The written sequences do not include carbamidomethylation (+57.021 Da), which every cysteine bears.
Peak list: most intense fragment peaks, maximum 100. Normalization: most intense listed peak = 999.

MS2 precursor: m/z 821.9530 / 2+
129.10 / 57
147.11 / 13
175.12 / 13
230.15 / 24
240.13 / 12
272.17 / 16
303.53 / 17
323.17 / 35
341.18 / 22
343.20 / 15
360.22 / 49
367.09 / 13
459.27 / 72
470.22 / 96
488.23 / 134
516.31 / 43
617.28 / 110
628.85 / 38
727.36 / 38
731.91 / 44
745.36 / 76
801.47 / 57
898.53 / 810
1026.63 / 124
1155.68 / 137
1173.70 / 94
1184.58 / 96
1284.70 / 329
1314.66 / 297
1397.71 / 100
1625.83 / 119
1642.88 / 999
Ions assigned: y1 = 147.11, y3 = 360.22, y5 = 516.31, y8 = 801.47, y9 = 898.53, y10 = 1026.63, y11 = 1155.68, y12 = 1284.70, b4 = 488.23, b5 = 617.28, b6 = 745.36, b13 = 1397.71, y1-H2O = 129.10, y3-NH3 = 343.20, b3-H2O = 341.18, b4-H2O = 470.22, b6-H2O = 727.36, TK internal = 230.15
Suggested sequence: [Acetyl]-STKEEKPTLAGVNVK (confidence 99%)
Modifications: acetylation on the N-terminus; Chemical formula: C71H123N19O25; Matched intensity: 54%; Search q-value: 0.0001; Taxon: Chlamydomonas reinhardtii

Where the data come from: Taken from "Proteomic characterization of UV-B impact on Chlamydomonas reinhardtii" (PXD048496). The specimen is from Chlamydomonas reinhardtii. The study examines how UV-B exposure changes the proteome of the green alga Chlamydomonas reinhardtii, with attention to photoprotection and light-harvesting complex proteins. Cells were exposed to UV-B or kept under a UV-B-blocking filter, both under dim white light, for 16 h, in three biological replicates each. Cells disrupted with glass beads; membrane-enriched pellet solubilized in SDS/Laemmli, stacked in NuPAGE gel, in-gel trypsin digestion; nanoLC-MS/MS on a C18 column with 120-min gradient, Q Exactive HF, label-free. Recorded for this sample: material: cells, membrane-enriched pellet; treatment: UV-B; time: 16 h; medium: High Salt Medium. Enzymatic digestion was performed using trypsin. Instrument used: Q Exactive HF.